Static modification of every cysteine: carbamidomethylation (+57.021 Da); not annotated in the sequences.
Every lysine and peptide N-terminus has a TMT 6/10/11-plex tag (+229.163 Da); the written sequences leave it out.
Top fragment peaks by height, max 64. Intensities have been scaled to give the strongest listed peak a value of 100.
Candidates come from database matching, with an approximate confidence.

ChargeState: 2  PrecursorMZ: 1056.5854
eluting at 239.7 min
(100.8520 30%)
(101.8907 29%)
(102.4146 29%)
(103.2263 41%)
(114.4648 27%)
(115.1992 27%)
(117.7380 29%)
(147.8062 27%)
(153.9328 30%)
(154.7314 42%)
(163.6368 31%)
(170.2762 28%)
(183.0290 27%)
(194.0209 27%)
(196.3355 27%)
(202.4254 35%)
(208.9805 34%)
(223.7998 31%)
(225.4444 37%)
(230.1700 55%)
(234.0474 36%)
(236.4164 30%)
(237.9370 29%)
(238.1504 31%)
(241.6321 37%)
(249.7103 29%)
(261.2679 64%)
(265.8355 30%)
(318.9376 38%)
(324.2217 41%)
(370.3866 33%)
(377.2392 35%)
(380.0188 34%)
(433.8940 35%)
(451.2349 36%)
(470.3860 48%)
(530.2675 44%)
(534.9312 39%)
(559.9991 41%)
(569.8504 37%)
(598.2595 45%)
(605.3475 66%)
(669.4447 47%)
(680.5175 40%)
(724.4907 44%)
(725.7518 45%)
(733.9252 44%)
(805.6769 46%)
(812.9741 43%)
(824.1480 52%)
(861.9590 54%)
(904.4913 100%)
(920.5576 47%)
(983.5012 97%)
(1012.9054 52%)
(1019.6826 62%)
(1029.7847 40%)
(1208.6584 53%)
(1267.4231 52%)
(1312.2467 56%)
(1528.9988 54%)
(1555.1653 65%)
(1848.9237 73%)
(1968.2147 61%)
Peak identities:
- whole tag, 230.1700
- b1, 377.2392
- y6, 530.2675
- b3, 605.3475
- b6, 904.4913
- y12, 1208.6584
Peptide: FLDIADLIPQLNPGGSGR (possible)

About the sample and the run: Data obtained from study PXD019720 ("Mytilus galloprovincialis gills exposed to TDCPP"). Taxon: Mytilus galloprovincialis. Experimental condition: run type: fraction series; material: gills; mixed conditions: control, solvent control (acetone) and TDCPP 10 µg/L at 7 and 28 days; extract: high pH reversed-phase peptide fraction; fraction: fraction 7. The protein sample was treated with trypsin for digestion. Instrument of acquisition: LTQ Orbitrap Elite.